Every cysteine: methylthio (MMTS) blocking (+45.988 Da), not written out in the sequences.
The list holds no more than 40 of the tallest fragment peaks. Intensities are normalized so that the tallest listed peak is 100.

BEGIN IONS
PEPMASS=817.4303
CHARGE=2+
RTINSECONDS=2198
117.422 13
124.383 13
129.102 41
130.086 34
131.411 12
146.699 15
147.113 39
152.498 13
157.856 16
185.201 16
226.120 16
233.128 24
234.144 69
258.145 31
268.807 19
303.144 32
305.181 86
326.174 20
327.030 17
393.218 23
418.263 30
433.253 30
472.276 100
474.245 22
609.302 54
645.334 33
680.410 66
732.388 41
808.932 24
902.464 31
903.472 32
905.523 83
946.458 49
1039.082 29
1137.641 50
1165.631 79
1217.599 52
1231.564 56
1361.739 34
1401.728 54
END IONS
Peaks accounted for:
* 129.102 = y1-18
* 130.086 = y1-17
* 147.113 = y1
* 234.144 = y2
* 303.144 = b2-17
* 305.181 = y3
* 418.263 = y4
* 433.253 = b3
* 472.276 = y5-17
* 645.334 = b5
* 946.458 = b8
Peptide call: YRIPDSVDAQAIASK - 0.99
Modified residues: none
Elemental formula: C71H116N20O24
Monoisotopic mass: 1632.8471 Da
Error: -0.7 ppm
Intensity explained: 36%
Bond coverage: 7 of 14
Protein match: Alpha-crystallin A chain-like (LOC103512951, A0A1S3D7B6)
Residues: 122-136
Taxon: Diaphorina citri
Order not shown by the fragments: Y1-I3, P4-D5, S6-D8, A9-A11

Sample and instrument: This sample is of Diaphorina citri origin. The study compares protein profiles of blue and non-blue (gray and yellow) color morphs of the Asian citrus psyllid, which differ in flight capacity and in how efficiently they transmit the Huanglongbing-associated bacterium. It also asks how infection with that bacterium changes the abundance of immunity-related proteins in each morph. The protease used was trypsin. What were the spectra measured on? Q Exactive.